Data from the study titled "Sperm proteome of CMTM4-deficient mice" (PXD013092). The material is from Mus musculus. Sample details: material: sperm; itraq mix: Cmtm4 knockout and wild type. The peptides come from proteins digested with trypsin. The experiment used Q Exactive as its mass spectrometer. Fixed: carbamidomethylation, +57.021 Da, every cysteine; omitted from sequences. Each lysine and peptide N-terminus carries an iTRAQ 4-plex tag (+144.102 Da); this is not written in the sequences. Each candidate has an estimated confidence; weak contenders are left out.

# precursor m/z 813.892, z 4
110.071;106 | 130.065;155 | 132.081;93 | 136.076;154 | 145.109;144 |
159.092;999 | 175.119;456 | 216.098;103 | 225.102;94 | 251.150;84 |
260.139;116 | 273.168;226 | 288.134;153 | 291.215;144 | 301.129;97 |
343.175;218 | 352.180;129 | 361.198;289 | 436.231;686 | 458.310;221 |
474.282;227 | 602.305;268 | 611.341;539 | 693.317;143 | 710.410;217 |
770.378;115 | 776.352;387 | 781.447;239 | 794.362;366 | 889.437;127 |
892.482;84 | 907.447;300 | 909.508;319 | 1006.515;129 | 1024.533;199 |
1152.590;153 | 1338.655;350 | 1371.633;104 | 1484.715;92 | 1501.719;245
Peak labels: y1 +R = 175.119, y2 +W = 361.198, y3 +L = 474.282, y4 +H = 611.341, y5 +V = 710.410, y6 +A = 781.447, y7 +Q = 909.508, y8 +D = 1024.533, y9 +Q = 1152.590, y11 +GE = 1338.655, y12 +Y = 1501.719, b1 +Q = 273.168, b2 +Y = 436.231, b4 +PC = 693.317, b5 +T = 794.362, b6 +L = 907.447, b7 +V = 1006.515, y7-NH3 = 892.482, b5-H2O = 776.352, b6-H2O = 889.437, int. NT = 216.098, int. HL = 251.150, int. TW-CO = 260.139, int. TW = 288.134, int. WN = 301.129, immonium H = 110.071, immonium Y = 136.076, immonium W = 159.092, cleaved tag = 145.109
Proposed sequence: QYPCTLVGTWNTWYGEQDQAVHLWR - 99%
Molecular formula: C146[13C]3H210N39[15N]O41S | Intensity explained: 82% | Cleavages seen: 17 of 24 | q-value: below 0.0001 | Source protein: Protein NipSnap homolog 2 (Nipsnap2, O55126) | Location: 100-124 | Species: Mus musculus